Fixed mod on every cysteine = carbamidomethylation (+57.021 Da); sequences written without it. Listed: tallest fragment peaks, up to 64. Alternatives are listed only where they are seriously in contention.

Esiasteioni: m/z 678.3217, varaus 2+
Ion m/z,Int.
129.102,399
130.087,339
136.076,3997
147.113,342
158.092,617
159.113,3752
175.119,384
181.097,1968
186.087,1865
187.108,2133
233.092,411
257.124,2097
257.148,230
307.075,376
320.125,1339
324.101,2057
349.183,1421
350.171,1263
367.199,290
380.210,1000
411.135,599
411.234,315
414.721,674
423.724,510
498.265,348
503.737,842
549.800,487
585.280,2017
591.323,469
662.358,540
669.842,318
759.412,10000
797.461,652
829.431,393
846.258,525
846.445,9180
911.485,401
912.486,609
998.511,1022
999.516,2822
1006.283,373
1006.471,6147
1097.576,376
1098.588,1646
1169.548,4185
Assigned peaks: 175.119 is y1, 349.183 is y3, 591.323 is y4, 662.358 is y5, 759.412 is y6, 380.210 is y6++, 846.445 is y7, 423.724 is y7++, 1006.471 is y8, 503.737 is y8++, 1169.548 is y9, 585.280 is y9++, 187.108 is b2, 350.171 is b3, 158.092 is y1-NH3, 414.721 is y7-H2O++, 159.113 is a2, 324.101 is int(YC), 411.135 is int(YCS), 411.234 is int(PAK(gg)), 498.265 is int(SPAK(gg)), 136.076 is Imm-Y
ID: SVYCSPAK(gg)SSR (99%)
Modifications: a diglycine remnant of ubiquitin on K8; Elemental formula: C55H90N18O20S; Calculated mass: 1354.6299 Da; Precursor mass error: -0.8 ppm; Share of listed intensity explained: 73%; Backbone bonds with an ion: 8 of 10; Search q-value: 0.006; Observed mass: 1354.629 Da; Order not fixed by the main ion series: S1-V2

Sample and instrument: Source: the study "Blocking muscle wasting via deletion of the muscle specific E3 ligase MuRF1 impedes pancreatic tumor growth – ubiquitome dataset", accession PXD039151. This sample is of Mus musculus origin. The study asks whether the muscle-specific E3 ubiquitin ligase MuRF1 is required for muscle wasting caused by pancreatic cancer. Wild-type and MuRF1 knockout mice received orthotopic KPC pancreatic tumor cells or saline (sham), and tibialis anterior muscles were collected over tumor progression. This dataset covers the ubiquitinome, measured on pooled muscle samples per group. The sample: material: tibialis anterior muscle (pooled); extract: diGly (K-ε-GG) ubiquitin remnant peptide enrichment. Proteins were proteolysed with trypsin. Measured on Orbitrap Fusion Lumos (HCD).